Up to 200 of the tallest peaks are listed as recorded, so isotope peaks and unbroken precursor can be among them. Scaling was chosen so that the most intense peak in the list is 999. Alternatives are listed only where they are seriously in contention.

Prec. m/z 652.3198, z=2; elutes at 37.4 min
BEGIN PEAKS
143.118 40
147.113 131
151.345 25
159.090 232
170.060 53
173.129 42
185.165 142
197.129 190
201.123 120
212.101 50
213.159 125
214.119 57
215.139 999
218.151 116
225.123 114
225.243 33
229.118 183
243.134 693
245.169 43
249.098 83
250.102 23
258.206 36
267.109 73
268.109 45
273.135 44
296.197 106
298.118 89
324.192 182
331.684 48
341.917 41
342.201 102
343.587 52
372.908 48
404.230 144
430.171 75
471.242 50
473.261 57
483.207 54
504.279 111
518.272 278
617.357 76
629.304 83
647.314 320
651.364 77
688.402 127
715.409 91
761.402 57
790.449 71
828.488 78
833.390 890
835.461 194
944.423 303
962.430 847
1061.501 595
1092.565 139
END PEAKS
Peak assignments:
y1	147.113
y2	218.151
y3	404.230
y4	518.272
y5	647.314
y6	833.390
y7	962.430
y8	1061.501
b2	243.134
b3	342.201
b4	471.242
y2-NH3	201.123
y5-H2O	629.304
y7-H2O	944.423
b2-H2O	225.123
b3-H2O	324.192
a2	215.139
int. LV-CO	185.165
int. LV	213.159
int. VE	229.118
int. WEN	430.171
imm(W)	159.090
Rank 1: ELVEWENWAK
P(correct): 99%
Molecular formula: C61H86N14O18; Monoisotopic mass: 1302.6245 Da; Precursor mass error: +0.5 ppm; Intensity explained: 74%; Backbone bonds with an ion: 8 of 9; Neutral mass: 1302.625 Da

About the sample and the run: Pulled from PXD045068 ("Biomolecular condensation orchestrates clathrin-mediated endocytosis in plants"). The biological source of the sample is Arabidopsis thaliana. Experimental condition: strain: PSB-D; material: cell suspension culture. Enzyme used for proteolysis: trypsin. Instrument for these spectra: Q Exactive.